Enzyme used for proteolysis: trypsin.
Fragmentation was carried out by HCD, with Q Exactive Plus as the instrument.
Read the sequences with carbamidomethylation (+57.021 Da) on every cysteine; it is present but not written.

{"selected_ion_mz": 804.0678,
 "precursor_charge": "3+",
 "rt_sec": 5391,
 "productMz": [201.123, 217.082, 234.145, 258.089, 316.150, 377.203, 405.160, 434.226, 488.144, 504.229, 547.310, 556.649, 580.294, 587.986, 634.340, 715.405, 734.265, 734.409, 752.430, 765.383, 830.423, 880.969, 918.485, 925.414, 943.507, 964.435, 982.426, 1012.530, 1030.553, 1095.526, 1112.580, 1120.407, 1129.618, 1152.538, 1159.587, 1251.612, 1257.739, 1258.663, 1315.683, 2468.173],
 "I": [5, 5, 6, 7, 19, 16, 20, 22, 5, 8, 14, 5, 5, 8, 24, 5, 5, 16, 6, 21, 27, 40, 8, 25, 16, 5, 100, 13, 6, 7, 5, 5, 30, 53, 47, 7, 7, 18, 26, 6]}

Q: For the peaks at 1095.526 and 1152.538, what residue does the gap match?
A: Observed 57.012, residue mass 57.021, matched to glycine (G).

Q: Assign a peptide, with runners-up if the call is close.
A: KLGTSDLDISEVGLGCMSLGTEK
ID confidence: secure, 99%
Lower-ranked matches: none in contention

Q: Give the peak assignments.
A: 377.203 (y_3 +TEK), 434.226 (y_4 +G), 547.310 (y_5 +L), 634.340 (y_6 +S), 765.383 (y_7 +M), 925.414 (y_8 +C), 982.426 (y_9 +G), 1095.526 (y_10 +L), 1152.538 (y_11 +G), 1251.612 (y_12 +V), 715.405 (b_7), 830.423 (b_8 +D), 943.507 (b_9 +I), 1030.553 (b_10 +S), 1159.587 (b_11 +E), 580.294 (b_11^2+), 1258.663 (b_12 +V), 1315.683 (b_13 +G), 964.435 (y_9-H2O), 1012.530 (b_10-H2O), 201.123 (int(IS)), 316.150 (int(SDL))
Apparently also in the isolation window: ESCEEVEQELGYPCFVKPANLGSSVGISK, charge 4, m/z 804.13; its peaks: 217.082 (b_2), 234.145 (y_2), 734.265 (b_6), 734.409 (y_8), 1120.407 (b_9), 1129.618 (y_12)